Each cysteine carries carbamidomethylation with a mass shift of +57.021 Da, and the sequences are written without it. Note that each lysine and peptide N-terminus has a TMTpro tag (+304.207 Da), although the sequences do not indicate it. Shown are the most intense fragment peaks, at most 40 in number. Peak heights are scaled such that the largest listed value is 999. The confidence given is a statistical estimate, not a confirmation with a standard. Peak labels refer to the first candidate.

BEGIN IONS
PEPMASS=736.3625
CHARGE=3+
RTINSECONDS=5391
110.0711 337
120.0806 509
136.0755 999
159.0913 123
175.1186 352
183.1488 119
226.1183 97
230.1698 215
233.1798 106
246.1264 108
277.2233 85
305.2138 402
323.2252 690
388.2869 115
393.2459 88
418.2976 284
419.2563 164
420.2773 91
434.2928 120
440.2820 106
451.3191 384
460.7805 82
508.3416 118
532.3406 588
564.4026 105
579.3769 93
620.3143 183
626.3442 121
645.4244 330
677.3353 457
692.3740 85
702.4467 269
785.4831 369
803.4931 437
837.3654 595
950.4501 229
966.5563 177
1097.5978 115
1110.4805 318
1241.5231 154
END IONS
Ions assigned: y1 +R (175.12) | y5 (620.31) | y6 +G (677.34) | y7 +C (837.37) | y8 +I (950.45) | y9 +C (1110.48) | y10 +M (1241.52) | b1 +N (419.26) | b2 +L (532.34) | b3 +I (645.42) | b4 +G (702.45) | b5 +T (803.49) | b6 +Y (966.56) | b7 +M (1097.60) | b5-H2O (785.48) | imm(Y) (136.08) | tag ion (305.21)
Suggested sequence: NLIGTYMCICGPGYQR
Estimated confidence: almost certain, 99%
Other contenders: none close
Chemical formula: C89[13C]7H152N24[15N]2O27S3; Calculated monoisotopic mass: 2206.0658 Da; Intensity explained: 59%; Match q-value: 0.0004; From protein: Fibrillin-1 (FBN1, P35555); Position in protein: 2267-2282; Residues the ladder does not order: P12-Q15

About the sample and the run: The sample derives from Homo sapiens. The enzyme used for digestion was trypsin. The measurements used Orbitrap Exploris 480 as the mass spectrometer and HCD for fragmentation.